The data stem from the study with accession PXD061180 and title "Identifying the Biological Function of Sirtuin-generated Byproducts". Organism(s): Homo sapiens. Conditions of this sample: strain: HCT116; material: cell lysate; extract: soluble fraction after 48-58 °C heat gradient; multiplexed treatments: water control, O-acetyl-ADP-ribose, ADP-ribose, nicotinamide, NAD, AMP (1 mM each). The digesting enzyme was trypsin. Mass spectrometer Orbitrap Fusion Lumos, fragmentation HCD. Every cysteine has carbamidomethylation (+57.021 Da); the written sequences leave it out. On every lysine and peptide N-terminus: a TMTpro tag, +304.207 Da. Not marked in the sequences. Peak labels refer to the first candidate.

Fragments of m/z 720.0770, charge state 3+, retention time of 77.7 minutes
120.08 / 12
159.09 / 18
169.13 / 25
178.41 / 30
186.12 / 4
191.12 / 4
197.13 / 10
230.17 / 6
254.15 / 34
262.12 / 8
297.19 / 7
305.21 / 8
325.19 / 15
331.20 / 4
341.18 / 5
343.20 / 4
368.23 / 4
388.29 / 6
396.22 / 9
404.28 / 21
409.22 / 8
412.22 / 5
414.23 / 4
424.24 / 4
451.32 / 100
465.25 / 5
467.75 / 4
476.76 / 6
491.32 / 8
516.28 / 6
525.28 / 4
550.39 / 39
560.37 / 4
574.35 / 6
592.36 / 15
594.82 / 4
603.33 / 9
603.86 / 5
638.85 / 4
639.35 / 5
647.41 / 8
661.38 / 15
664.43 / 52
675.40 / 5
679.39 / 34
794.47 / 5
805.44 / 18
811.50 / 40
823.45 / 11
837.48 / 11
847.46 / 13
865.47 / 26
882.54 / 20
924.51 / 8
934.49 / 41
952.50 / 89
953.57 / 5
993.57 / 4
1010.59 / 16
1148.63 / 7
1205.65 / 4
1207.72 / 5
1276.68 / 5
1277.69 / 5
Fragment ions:
120.08,Imm-F
159.09,Imm-W
169.13,internal-PV-CO
197.13,internal-PV
254.15,internal-PVG
262.12,internal-FN
305.21,cleaved tag
325.19,internal-PVGA
341.18,internal-SPVG
396.22,internal-PVGAA
404.28,b1
451.32,y1
491.32,b2
550.39,y2
574.35,b3-H2O
592.36,b3
603.86,y9²⁺
647.41,y3-NH3
661.38,b4-H2O
664.43,y3
679.39,b4
794.47,y4-NH3
811.50,y4
837.48,a5
847.46,b5-H2O
865.47,b5
882.54,y5
924.51,a6
934.49,b6-H2O
952.50,b6
953.57,y6
993.57,y7-NH3
1010.59,y7
1148.63,b8
1205.65,b9
1276.68,b10
1277.69,b10 isotope
Proposed peptide: VSTSWSPVGAAFNVK
Est. probability: 99%
Modifications: only the fixed ones | Formula: C87[13C]14H158N20[15N]4O27 | Explained intensity: 80% | Bonds covered: 13 of 14 | From protein: Mitochondrial intermediate peptidase (MIPEP, Q99797) | Organism: Homo sapiens